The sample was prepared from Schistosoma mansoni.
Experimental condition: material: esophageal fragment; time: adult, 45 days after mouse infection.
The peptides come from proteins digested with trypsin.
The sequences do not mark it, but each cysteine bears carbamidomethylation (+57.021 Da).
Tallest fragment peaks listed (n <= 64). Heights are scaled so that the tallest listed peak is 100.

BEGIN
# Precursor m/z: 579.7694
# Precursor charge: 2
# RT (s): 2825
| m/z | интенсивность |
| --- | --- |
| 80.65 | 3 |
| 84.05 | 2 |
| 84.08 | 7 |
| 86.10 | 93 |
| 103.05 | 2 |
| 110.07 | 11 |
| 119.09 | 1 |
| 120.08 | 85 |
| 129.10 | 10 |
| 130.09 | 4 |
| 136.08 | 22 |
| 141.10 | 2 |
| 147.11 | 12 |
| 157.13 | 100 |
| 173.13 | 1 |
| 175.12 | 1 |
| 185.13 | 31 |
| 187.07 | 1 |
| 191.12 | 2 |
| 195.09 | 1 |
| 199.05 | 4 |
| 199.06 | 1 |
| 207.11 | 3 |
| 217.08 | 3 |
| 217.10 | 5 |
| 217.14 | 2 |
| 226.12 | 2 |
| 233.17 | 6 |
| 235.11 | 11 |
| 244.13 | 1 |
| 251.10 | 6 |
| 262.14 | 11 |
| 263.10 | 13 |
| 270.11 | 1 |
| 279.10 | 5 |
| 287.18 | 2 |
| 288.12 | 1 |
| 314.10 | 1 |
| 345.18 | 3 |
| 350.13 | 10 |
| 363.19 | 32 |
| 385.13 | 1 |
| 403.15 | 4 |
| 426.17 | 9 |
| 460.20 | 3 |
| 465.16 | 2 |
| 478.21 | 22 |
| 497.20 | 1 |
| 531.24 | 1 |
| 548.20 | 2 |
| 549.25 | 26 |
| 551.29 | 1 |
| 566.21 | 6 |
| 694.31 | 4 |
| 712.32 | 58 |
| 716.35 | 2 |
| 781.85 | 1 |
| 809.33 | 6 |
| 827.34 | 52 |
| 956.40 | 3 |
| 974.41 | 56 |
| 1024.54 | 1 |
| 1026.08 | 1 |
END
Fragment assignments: 147.11 is y1 +K | 262.14 is y2 +D | 363.19 is y3 +T | 478.21 is y4 +D | 549.25 is y5 +A | 712.32 is y6 +Y | 827.34 is y7 +D | 974.41 is y8 +F | 185.13 is b2 +AL | 129.10 is y1-H2O | 130.09 is y1-NH3 | 244.13 is y2-H2O | 345.18 is y3-H2O | 460.20 is y4-H2O | 531.24 is y5-H2O | 694.31 is y6-H2O | 809.33 is y7-H2O | 956.40 is y8-H2O | 157.13 is a2 | 187.07 is AD internal | 207.11 is YA-CO internal | 217.08 is DT internal | 235.11 is YA internal | 251.10 is DY-CO internal | 263.10 is FD internal | 270.11 is ADT-H2O internal | 279.10 is DY internal | 288.12 is ADT internal | 350.13 is DYA internal | 403.15 is ADTD internal | 426.17 is FDY internal | 465.16 is DYAD internal | 497.20 is FDYA internal | 84.08 is immonium K-NH3 | 86.10 is immonium L/I | 120.08 is immonium F | 136.08 is immonium Y
Possible peptides:
#1 ALFDYADTDK: confident, 99%
Modified residues: none
Molecular formula: C52H75N11O19
Monoisotopic mass: 1157.5241 Da
Cleavages seen: 8 of 9
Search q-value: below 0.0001
From protein: Putative calmodulin (CaM) (G4VR84)
Location: 9-18
Measured neutral mass: 1157.524 Da
Order taken from the database: A1-L2